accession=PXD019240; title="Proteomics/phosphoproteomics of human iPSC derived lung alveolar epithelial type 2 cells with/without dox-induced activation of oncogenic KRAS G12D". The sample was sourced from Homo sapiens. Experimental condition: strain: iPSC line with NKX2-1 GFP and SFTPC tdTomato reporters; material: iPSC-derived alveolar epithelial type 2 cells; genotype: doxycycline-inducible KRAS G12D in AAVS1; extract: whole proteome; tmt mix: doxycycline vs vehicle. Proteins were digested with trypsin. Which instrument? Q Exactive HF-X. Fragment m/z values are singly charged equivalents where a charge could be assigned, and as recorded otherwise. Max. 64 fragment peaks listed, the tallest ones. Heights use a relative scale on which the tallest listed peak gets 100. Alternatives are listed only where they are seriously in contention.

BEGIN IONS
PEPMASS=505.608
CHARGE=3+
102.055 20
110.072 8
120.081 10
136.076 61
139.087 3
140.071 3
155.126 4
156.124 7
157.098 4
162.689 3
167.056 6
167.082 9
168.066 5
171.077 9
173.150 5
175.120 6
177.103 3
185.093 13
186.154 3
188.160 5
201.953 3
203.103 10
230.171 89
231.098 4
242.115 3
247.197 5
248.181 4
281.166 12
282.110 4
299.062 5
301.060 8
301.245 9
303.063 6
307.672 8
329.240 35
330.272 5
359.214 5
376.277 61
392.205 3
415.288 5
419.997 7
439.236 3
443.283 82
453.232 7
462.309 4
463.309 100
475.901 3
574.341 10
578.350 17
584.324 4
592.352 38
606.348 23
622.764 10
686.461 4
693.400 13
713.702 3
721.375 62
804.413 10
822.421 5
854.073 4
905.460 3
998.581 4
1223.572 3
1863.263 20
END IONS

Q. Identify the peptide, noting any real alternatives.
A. (+229.16)-VNYDTTESK(+229.16)
Certainty: 99%
Lower-ranked matches: -

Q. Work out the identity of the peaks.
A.
| m/z | ion |
|---|---|
| 102.06 | immonium E |
| 136.08 | immonium Y |
| 185.09 | int. TT-H2O |
| 203.10 | int. TT |
| 230.17 | cleaved tag |
| 231.10 | int. TE |
| 301.25 | a1 |
| 329.24 | b1 |
| 376.28 | y1 |
| 415.29 | a2 |
| 443.28 | b2 |
| 463.31 | y2 |
| 574.34 | y3-H2O |
| 578.35 | a3 |
| 592.35 | y3 |
| 606.35 | b3 |
| 693.40 | y4 |
| 721.38 | b4 |
| 804.41 | b5-H2O |
| 822.42 | b5 |
| 905.46 | b6-H2O |